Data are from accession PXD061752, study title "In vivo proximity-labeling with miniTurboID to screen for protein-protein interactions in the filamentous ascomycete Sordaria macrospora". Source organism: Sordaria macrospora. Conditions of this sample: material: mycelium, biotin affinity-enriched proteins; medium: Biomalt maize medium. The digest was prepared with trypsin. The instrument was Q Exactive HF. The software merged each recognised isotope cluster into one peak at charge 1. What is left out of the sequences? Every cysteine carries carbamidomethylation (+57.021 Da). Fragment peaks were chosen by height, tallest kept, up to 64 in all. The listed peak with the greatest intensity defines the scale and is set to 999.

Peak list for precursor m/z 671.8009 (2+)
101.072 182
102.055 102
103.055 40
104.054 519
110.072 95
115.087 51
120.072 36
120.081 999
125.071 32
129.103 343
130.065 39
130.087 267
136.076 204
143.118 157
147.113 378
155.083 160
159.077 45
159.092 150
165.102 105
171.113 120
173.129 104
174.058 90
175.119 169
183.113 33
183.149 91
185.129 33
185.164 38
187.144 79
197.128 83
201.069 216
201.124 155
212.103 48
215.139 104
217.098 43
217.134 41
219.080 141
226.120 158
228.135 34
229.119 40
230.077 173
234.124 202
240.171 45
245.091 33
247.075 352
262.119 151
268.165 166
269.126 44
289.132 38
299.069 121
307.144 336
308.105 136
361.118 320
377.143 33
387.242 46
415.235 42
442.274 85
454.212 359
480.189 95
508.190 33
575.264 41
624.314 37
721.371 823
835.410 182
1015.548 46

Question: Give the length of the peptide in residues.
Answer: Peptide length = 11 residues.

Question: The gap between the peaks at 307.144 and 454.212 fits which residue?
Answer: Here the gap is 147.068, a match for phenylalanine (F) with its residue mass of 147.068.

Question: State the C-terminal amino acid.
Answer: Lysine, i.e. K.

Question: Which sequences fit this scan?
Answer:
#1 MDNFNPGIFCK: 99%

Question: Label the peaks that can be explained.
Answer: 147.113 = y(1)+ | 307.144 = y(2)+ | 454.212 = y(3)+ | 624.314 = y(5)+ | 721.371 = y(6)+ | 835.410 = y(7)+ | 247.075 = b(2)+ | 361.118 = b(3)+ | 508.190 = b(4)+ | 129.103 = y(1)-H2O+ | 130.087 = y(1)-NH3+ | 289.132 = y(2)-H2O+ | 219.080 = a(2)+ | 480.189 = a(4)+ | 143.118 = int(GI-CO) | 155.083 = int(PG) | 171.113 = int(GI) | 212.103 = int(NP) | 230.077 = int(DN) | 234.124 = int(NF-CO) | 262.119 = int(NF) | 268.165 = int(PGI) | 269.126 = int(NPG) | 308.105 = int(FC) | 377.143 = int(DNF) | 415.235 = int(PGIF) | 575.264 = int(PGIFC) | 104.054 = imm(M) | 120.081 = imm(F)

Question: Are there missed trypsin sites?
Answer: None were missed.

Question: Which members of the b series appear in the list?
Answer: b2, b3 and b4.

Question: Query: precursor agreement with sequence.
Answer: Calculation gives m/z 671.7996, hence an error of +2.0 ppm.

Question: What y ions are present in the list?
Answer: y1, y2, y3, y5, y6 and y7.